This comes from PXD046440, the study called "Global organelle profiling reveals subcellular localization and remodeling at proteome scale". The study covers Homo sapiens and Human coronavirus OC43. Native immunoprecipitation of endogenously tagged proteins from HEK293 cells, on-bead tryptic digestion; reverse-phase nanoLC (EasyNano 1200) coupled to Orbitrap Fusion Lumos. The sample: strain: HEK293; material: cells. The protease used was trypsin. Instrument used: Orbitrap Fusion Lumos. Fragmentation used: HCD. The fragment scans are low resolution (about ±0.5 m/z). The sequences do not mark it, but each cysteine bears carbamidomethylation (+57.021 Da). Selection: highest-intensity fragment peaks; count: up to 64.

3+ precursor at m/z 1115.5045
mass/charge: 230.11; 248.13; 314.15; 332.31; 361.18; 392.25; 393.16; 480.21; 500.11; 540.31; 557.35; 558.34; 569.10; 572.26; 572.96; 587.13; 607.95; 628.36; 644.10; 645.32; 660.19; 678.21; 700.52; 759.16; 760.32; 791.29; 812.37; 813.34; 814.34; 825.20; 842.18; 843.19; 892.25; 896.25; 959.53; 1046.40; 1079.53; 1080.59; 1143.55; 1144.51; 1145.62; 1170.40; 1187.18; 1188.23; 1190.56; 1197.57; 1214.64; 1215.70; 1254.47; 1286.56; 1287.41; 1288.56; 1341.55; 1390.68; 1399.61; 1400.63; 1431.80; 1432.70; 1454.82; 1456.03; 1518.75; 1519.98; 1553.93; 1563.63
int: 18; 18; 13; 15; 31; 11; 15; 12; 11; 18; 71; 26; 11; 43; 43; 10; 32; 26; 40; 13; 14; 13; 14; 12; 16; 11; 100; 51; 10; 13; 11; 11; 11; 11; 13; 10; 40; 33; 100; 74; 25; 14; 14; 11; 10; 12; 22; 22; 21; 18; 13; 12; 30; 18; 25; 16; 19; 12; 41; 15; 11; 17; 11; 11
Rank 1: NDYGTSGFSEEVLYYTSGCAPSM[+15.9949]PASPVLTK, firm
Modified residues: oxidation on M23
Calculated mass: 3343.4901 Da
Precursor mass error: +0.5 ppm
Matched intensity: 64%
Protein: Fibronectin type-III domain-containing protein 3A (FNDC3A, Q9Y2H6)
Measured neutral mass: 3343.492 Da
Residues whose order the peaks leave open: N1-D2, G4-F8, S9-E11, Y15-T16, G18-C19, P24-S26, P27-V28, T30-K31
Ions assigned: [(230.11, "b2"), (248.13, "y2"), (361.18, "y3"), (393.16, "b3"), (480.21, "y9^2+"), (540.31, "y5-NH3"), (557.35, "y5"), (558.34, "y5 13C"), (572.26, "y11^2+"), (607.95, "y12^2+"), (644.10, "y6 or b12^2+"), (678.21, "b7-NH3"), (760.32, "y15^2+"), (812.37, "y8"), (813.34, "y8 13C"), (825.20, "b8-NH3"), (842.18, "b8"), (892.25, "y17^2+"), (959.53, "y9"), (1046.40, "y10"), (1079.53, "y20^2+"), (1143.55, "y11"), (1144.51, "y11 13C"), (1170.40, "b11-NH3"), (1197.57, "y12-NH3"), (1214.64, "y12"), (1286.56, "b12"), (1287.41, "b12 13C"), (1399.61, "b13"), (1400.63, "b13 13C"), (1431.80, "y14"), (1432.70, "y14 13C"), (1518.75, "y15")]